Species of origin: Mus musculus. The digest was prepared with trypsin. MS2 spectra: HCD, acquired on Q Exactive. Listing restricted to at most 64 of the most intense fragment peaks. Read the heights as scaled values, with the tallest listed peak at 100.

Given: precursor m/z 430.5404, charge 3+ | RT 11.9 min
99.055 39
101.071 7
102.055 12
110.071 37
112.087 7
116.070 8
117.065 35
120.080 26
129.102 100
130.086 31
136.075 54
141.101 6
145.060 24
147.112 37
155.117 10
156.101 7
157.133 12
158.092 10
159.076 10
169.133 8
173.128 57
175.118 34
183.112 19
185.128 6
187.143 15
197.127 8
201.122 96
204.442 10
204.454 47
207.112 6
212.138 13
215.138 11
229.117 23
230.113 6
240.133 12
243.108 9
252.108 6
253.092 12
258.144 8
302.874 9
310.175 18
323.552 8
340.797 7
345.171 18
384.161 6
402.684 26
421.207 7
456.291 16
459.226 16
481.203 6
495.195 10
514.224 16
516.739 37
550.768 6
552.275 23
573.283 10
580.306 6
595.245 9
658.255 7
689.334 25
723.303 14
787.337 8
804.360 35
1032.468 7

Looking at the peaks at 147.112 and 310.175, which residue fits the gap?
A difference of 163.063 is observed; it matches tyrosine (Y), residue mass 163.063.

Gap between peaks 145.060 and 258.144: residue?
A difference of 113.084 is observed; it matches leucine or isoleucine (L/I), residue mass 113.084.

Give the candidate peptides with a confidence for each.
GSLDIDHNQYK
Confidence in the match: almost certain

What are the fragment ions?
immonium Q	101.07
immonium H	110.07
a2	117.07
y1-H2O	129.10
y1-NH3	130.09
immonium Y	136.08
b2	145.06
y1	147.11
b3-H2O	240.13
b3	258.14
y2	310.18
y5^2	345.17
y6^2	402.68
y3-NH3	421.21
y7^2	459.23
internal DIDH	481.20
internal DHNQ	495.20
y8^2	516.74
y4	552.28
y9^2	573.28
y5	689.33
y6-NH3	787.34
y6	804.36
y8	1032.47

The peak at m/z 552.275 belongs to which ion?
m/z 552.275 is assigned as y4, that is, the last 4 residues (NQYK), charge 1+.

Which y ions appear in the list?
y1, y2, y4, y5, y6, y7, y8 and y9.